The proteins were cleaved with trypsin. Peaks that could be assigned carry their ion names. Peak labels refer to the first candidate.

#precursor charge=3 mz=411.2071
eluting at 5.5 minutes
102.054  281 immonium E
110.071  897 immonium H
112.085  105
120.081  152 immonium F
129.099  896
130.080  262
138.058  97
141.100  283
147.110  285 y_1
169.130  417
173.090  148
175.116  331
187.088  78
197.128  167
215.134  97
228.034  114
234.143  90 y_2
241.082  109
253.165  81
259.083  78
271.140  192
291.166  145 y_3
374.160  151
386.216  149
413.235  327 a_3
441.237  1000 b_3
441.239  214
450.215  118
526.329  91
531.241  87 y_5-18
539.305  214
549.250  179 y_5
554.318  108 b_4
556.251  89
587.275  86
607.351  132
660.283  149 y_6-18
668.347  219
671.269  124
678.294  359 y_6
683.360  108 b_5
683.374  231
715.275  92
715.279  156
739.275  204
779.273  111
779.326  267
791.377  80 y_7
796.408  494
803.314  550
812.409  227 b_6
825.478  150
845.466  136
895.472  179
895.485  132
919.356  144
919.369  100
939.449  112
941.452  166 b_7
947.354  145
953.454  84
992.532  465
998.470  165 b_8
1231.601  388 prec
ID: RFHIEEEGSK
Posterior probability: 0.99
Modifications: none
Chemical formula: C53H82N16O18
Theoretical neutral mass: 1230.5993 Da
Mass error: +0.1 ppm
Intensity explained: 37%
Bond coverage: 7 of 9
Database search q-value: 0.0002
Residues the ladder does not order: R1-H3